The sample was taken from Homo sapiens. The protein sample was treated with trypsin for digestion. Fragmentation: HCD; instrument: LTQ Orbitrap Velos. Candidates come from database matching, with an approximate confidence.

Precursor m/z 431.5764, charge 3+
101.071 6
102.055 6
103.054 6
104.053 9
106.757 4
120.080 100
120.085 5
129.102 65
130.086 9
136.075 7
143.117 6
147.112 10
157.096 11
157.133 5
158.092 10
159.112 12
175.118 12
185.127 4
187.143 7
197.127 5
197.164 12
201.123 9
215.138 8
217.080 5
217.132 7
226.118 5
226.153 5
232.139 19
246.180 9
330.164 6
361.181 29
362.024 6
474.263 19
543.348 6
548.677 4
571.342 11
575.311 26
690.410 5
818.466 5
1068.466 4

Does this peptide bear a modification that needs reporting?
No, none to report.

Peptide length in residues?
It has 11 residues.

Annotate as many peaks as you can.
mz,ion
102.055,immonium E
120.080,immonium F
158.092,y1-NH3
175.118,y1
187.143,int TL-CO
197.127,int TL-H2O
201.123,int IS
215.138,int TL
217.080,int SE
232.139,y2
330.164,int ISE
361.181,y3
474.263,y4
543.348,a5
571.342,b5
575.311,y5

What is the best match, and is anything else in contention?
KISELFTLEGR
Probability correct: 0.99

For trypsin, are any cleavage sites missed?
The count is 1, after K1.

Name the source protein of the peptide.
DNA polymerase epsilon catalytic subunit A (POLE, Q07864), residues 1182 to 1192.

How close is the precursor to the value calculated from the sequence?
-4.8 ppm, based on a calculated m/z of 431.5785.